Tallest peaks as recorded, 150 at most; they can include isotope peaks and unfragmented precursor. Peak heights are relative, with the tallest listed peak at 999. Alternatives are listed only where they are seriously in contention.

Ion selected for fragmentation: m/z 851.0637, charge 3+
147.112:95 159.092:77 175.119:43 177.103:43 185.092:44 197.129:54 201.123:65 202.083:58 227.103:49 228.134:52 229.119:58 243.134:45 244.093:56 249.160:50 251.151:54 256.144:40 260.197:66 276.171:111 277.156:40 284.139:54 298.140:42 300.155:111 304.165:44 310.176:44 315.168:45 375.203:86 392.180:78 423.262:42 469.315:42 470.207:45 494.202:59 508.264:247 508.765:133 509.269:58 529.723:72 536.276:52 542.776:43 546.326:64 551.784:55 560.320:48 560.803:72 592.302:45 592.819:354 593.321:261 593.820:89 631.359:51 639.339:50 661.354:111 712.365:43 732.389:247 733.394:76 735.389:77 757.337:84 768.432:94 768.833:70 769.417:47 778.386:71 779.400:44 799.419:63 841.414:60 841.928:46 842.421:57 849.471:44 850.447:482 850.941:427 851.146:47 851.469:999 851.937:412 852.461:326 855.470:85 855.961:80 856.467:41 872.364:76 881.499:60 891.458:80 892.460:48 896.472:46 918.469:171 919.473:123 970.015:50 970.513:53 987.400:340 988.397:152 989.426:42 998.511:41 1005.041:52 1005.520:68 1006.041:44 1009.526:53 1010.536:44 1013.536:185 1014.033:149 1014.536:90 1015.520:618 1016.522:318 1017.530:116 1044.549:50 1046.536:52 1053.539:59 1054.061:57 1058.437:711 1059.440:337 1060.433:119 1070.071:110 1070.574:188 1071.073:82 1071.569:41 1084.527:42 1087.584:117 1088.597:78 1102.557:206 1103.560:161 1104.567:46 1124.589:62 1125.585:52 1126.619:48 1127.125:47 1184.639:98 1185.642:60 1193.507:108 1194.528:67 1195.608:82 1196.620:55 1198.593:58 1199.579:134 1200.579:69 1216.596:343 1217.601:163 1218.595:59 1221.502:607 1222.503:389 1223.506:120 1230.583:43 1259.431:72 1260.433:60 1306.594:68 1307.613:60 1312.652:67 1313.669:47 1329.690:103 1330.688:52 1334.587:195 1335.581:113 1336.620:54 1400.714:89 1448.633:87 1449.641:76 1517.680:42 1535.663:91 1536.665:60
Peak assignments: 147.112 -> y1 +K; 260.197 -> y2 +L; 546.326 -> y5 +NTA; 661.354 -> y6 +D; 732.389 -> y7 +A; 918.469 -> y8 +W; 1015.520 -> y9 +P; 508.264 -> y9++; 1102.557 -> y10 +S; 551.784 -> y10++; 1216.596 -> y11 +N; 1329.690 -> y12 +L; 987.400 -> b8; 494.202 -> b8++; 1058.437 -> b9 +A; 529.723 -> b9++; 1221.502 -> b10 +Y; 1334.587 -> b11 +L; 1448.633 -> b12 +N; 1535.663 -> b13 +S; 542.776 -> y10-H2O++; 1198.593 -> y11-H2O; 1199.579 -> y11-NH3; 1312.652 -> y12-NH3; 1193.507 -> a10; 1306.594 -> a11; 185.092 -> int(SP); 202.083 -> int(NS); 228.134 -> int(LN); 243.134 -> int(LE); 244.093 -> int(EN); 249.160 -> int(YL-CO); 256.144 -> int(PW-CO); 277.156 -> int(YL); 284.139 -> int(PW); 315.168 -> int(LNS); 470.207 -> int(PWAD); 159.092 -> imm. W; 508.765 -> y9++ iso1; 509.269 -> y9++ iso2; 733.394 -> y7 iso1; 919.473 -> y8 iso1; 988.397 -> b8 iso1; 1016.522 -> y9 iso1; 1017.530 -> y9 iso2; 1059.440 -> b9 iso1; 1103.560 -> y10 iso1; 1104.567 -> y10 iso2; 1200.579 -> y11-NH3 iso1; 1217.601 -> y11 iso1; 1218.595 -> y11 iso2; 1222.503 -> b10 iso1; 1223.506 -> b10 iso2; 1330.688 -> y12 iso1; 1335.581 -> b11 iso1; 1449.641 -> b12 iso1; 1536.665 -> b13 iso1
Peptide call: RLEENDDDAYLNSPWADNTALK via the M+1 peak [0.90]
Modified residues: none
Chemical formula: C109H164N30O41
Calculated monoisotopic mass: 2549.1670 Da
Backbone bonds with an ion: 12 of 21
Taxon: Homo sapiens
Measured neutral mass: 2550.169 Da (M+1 peak)

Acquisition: Sample origin: Homo sapiens. Experimental condition: strain: NB4; material: cells; medium: RPMI-1640; method: label-free nanoLC-MS/MS, Q Exactive, Top10 HCD. Proteolysis: trypsin. The peptide ions were fragmented by HCD.